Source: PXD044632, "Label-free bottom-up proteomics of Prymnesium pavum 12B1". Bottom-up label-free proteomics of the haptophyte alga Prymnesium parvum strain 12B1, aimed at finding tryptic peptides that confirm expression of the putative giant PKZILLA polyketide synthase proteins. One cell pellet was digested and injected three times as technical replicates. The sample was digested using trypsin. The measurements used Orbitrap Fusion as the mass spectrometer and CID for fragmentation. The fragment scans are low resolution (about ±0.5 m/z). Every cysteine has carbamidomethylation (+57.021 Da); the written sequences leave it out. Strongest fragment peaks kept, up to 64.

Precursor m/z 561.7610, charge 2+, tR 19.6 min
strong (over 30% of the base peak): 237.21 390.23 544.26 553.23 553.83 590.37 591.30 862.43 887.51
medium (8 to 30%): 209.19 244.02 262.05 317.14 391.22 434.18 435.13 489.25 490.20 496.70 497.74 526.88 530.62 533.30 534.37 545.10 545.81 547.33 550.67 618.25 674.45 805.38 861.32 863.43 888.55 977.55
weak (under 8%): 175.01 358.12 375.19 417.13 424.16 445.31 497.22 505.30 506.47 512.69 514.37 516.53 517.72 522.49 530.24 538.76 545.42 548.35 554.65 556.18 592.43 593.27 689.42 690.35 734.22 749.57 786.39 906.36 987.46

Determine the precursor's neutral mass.
Neutral mass = 2 × (m/z − 1.00728) = 1121.507 Da.

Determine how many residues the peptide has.
Peptide length = 10 residues.

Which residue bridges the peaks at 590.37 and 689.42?
The peaks are 99.05 apart, matching valine (V) with residue mass 99.07.

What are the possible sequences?
CTGDVTVQSR
Reliability: high, 99%
Alternative assignments: none found

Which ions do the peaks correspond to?
390.23 (y3), 590.37 (y5), 262.05 (b2 or y2), 861.32 (b8 or y8), 489.25 (y4), 391.22 (y3 M+1), 533.30 (b5), 434.18 (b4), 244.02 (b2-H2O), 175.01 (y1), 786.39 (y7-H2O), 689.42 (y6)

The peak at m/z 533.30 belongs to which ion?
What appears at m/z 533.30 is b5, namely the first 5 residues (CTGDV), charge 1+.

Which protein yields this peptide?
Activator of Hsp90 ATPase AHSA1-like N-terminal domain-containing protein (AB1Y20_003076, A0AB34JAZ9), residues 66 to 75.